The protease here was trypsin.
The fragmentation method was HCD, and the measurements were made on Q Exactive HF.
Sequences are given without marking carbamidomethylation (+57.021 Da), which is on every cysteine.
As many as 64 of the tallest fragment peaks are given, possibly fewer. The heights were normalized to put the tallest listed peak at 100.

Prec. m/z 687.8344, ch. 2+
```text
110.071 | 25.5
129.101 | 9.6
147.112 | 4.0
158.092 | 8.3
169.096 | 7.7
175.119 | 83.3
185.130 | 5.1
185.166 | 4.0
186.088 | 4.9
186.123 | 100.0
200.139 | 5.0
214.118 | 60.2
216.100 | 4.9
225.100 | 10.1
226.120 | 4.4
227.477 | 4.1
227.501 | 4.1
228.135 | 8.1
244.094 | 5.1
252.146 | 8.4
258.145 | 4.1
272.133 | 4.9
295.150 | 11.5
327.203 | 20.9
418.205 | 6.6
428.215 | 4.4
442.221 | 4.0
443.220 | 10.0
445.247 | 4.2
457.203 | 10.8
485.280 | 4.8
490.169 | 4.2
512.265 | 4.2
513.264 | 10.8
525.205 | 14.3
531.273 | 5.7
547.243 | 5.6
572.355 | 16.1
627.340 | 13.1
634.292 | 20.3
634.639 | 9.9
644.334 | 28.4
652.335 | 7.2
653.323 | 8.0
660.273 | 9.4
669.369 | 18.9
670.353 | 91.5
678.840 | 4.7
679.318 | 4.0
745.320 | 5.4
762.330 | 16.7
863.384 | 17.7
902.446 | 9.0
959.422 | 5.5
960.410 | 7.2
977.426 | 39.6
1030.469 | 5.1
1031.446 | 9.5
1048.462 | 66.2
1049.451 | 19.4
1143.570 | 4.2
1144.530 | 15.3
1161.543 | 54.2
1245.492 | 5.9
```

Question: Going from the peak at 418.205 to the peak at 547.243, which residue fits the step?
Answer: The spacing comes out at 129.038. That corresponds to glutamate (E), residue mass 129.043.

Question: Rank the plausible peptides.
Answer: NVLANTQSENER
Probability correct: 0.99

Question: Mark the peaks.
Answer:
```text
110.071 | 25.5 [?]
129.101 | 9.6 [?]
147.112 | 4.0 [?]
158.092 | 8.3 [y1-NH3]
169.096 | 7.7 [?]
175.119 | 83.3 [y1]
185.130 | 5.1 [internal LA]
185.166 | 4.0 [?]
186.088 | 4.9 [internal AN]
186.123 | 100.0 [a2]
200.139 | 5.0 [?]
214.118 | 60.2 [b2]
216.100 | 4.9 [internal NT]
225.100 | 10.1 [?]
226.120 | 4.4 [?]
227.477 | 4.1 [?]
227.501 | 4.1 [?]
228.135 | 8.1 [?]
244.094 | 5.1 [internal EN]
252.146 | 8.4 [?]
258.145 | 4.1 [?]
272.133 | 4.9 [?]
295.150 | 11.5 [?]
327.203 | 20.9 [b3]
418.205 | 6.6 [y3]
428.215 | 4.4 [?]
442.221 | 4.0 [?]
443.220 | 10.0 [?]
445.247 | 4.2 [?]
457.203 | 10.8 [?]
485.280 | 4.8 [?]
490.169 | 4.2 [?]
512.265 | 4.2 [?]
513.264 | 10.8 [?]
525.205 | 14.3 [?]
531.273 | 5.7 [?]
547.243 | 5.6 [y4]
572.355 | 16.1 [?]
627.340 | 13.1 [?]
634.292 | 20.3 [?]
634.639 | 9.9 [?]
644.334 | 28.4 [?]
652.335 | 7.2 [?]
653.323 | 8.0 [?]
660.273 | 9.4 [?]
669.369 | 18.9 [?]
670.353 | 91.5 [?]
678.840 | 4.7 [?]
679.318 | 4.0 [prec-NH3++]
745.320 | 5.4 [y6-NH3]
762.330 | 16.7 [y6]
863.384 | 17.7 [y7]
902.446 | 9.0 [?]
959.422 | 5.5 [y8-H2O]
960.410 | 7.2 [y8-NH3]
977.426 | 39.6 [y8]
1030.469 | 5.1 [y9-H2O]
1031.446 | 9.5 [y9-NH3]
1048.462 | 66.2 [y9]
1049.451 | 19.4 [?]
1143.570 | 4.2 [?]
1144.530 | 15.3 [y10-NH3]
1161.543 | 54.2 [y10]
1245.492 | 5.9 [?]
```

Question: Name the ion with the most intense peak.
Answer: That's a2 at m/z 186.123, in other words the first 2 residues (NV), charge 1+, minus CO.

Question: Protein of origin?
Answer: BICD cargo adaptor 2 (BICD2, G3N3P0), residues 130 to 141.